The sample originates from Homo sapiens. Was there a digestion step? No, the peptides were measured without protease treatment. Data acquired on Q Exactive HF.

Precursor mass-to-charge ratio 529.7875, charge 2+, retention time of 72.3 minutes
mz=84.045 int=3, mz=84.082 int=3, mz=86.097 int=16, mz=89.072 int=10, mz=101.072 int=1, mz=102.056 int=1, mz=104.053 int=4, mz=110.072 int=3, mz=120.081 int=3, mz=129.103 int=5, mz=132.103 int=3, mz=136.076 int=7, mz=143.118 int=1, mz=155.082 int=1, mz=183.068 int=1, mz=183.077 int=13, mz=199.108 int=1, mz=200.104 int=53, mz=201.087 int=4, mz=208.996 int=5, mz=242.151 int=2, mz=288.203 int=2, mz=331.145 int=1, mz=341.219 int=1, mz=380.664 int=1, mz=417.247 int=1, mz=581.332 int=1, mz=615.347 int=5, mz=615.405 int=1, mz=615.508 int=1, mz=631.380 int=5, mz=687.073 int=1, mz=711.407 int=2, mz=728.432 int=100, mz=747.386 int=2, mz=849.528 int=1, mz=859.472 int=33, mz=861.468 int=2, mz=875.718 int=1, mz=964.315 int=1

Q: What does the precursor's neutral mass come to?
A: By the relation M = (m/z − 1.00728) × 2, M is 1057.560 Da.

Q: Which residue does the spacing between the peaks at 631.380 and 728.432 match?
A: The gap comes to 97.052. The residue that fits is proline (P), residue mass 97.053.

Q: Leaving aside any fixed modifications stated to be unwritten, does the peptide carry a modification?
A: None.

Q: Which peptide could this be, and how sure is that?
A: {"AQMPTIERL": "99%"}

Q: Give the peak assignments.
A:
y1: 132.103
y2: 288.203
y3: 417.247
y5: 631.380
y6: 728.432
y7: 859.472
b2: 200.104
b3: 331.145
y6-NH3: 711.407
b2-NH3: 183.077
int PT: 199.108
E-H2O immonium: 84.045
L/I immonium: 86.097
Q immonium: 101.072
E immonium: 102.056
M immonium: 104.053